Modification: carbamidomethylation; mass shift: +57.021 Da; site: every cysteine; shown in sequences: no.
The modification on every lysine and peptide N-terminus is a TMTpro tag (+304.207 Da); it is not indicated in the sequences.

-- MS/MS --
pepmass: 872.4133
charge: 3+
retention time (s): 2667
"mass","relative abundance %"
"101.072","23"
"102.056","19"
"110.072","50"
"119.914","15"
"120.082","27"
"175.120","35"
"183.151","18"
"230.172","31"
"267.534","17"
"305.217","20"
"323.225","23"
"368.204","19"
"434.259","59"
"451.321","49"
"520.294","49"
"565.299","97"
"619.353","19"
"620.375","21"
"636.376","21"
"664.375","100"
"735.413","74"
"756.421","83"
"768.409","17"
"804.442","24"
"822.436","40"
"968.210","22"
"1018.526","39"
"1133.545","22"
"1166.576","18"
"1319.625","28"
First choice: EMVASSQEMGQDFDHVTMLR
Match confidence: firm, 99%
Mods: only the fixed ones; Calculated monoisotopic mass: 2614.2150 Da; Bonds covered: 12 of 19; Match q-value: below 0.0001; Protein match: Spectrin beta chain, erythrocytic (Sptb, P15508); Residues: 1702-1721; Measured neutral mass: 2614.218 Da; Order taken from the database: S6-E8, M9-Q11, F13-D14, T17-L19
Ion assignments: b3 664.375, b2 565.299, y6 756.421, b4 735.413, b1 434.259, H immonium 110.072, y4 520.294, b5 822.436, y8 1018.526, y1 175.120, F immonium 120.082, b5-H2O 804.442, Q immonium 101.072, y9 1133.545, a3 636.376, cleaved tag 305.217, E immonium 102.056, y5 619.353, b8 1166.576

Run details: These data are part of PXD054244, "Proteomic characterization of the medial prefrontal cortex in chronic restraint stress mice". The origin of the sample is Mus musculus. Conditions of this sample: material: medial prefrontal cortex. Proteolytic enzyme: trypsin. Mass spectrometer used: Orbitrap Fusion Lumos.